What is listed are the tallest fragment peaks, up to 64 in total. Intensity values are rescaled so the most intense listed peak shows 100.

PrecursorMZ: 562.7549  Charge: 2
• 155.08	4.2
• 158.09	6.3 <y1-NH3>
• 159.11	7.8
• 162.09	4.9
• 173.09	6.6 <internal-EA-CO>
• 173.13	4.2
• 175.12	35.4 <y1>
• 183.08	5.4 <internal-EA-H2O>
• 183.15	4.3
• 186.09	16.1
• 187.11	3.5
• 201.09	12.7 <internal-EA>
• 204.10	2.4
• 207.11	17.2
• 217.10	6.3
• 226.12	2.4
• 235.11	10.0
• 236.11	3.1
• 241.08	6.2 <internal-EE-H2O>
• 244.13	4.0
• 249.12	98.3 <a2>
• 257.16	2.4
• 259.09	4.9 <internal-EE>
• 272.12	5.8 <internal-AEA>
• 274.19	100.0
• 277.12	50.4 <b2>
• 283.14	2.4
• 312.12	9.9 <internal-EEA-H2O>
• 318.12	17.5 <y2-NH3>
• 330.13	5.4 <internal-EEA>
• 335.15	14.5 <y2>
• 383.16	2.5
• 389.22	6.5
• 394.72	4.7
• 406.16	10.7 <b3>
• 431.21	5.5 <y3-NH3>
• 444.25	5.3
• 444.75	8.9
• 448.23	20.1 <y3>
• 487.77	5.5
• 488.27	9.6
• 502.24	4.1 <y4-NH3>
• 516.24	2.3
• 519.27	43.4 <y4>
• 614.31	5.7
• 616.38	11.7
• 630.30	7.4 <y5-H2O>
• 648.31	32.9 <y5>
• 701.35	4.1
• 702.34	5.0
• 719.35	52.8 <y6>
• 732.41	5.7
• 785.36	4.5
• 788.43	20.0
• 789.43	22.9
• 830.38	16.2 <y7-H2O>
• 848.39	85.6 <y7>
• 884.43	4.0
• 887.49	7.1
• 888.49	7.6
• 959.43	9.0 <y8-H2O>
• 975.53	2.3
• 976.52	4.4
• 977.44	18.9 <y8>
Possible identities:
* FEEAEALC(cam)R | firm
Elemental formula: C47H73N13O17S | Precursor error: -1.4 ppm | Intensity explained: 63% | Bond coverage: 8 of 8 | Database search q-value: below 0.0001 | Organism: Ruegeria pomeroyi | Precursor neutral mass: 1123.495 Da | Residues whose order the peaks leave open: none

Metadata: The study's record names Alteromonas macleodii and Ruegeria pomeroyi DSS-3. Cleaved with trypsin. For these measurements the instrument was Orbitrap Fusion.